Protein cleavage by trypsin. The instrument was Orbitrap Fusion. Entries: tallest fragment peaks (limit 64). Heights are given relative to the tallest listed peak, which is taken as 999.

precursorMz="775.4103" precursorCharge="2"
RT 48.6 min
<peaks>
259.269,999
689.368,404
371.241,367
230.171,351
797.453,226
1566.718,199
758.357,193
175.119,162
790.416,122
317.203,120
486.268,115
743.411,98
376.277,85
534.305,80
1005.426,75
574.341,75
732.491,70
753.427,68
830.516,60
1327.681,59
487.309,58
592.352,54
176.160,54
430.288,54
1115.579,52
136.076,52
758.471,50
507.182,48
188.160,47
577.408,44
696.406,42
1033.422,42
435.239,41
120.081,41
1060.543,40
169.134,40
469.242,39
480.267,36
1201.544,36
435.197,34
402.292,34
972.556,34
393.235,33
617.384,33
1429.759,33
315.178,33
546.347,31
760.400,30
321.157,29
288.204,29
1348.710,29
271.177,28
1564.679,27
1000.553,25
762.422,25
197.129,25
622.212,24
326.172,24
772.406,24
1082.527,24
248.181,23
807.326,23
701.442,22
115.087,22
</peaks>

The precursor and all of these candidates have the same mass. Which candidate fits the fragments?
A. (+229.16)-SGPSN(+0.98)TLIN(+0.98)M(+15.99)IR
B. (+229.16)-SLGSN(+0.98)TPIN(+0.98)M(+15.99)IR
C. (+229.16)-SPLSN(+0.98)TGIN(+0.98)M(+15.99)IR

Pick B, (+229.16)-SLGSN(+0.98)TPIN(+0.98)M(+15.99)IR.

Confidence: confident
Peak labels: [(175.119, "y1+"), (288.204, "y2+"), (435.239, "y3+"), (760.400, "y6+"), (317.203, "b1+"), (430.288, "b2+"), (487.309, "b3+"), (574.341, "b4+"), (689.368, "b5+"), (790.416, "b6+"), (1000.553, "b8+"), (1115.579, "b9+"), (271.177, "y2-NH3+"), (371.241, "y3-CH4SO+"), (486.268, "y4-CH4SO+"), (696.406, "y6-CH4SO+"), (797.453, "y7-CH4SO+"), (772.406, "b6-H2O+"), (402.292, "a2+"), (546.347, "a4+"), (762.422, "a6+"), (972.556, "a8+"), (743.411, "prec-CH4SO++"), (326.172, "int PIN(+0.98)"), (230.171, "whole tag")]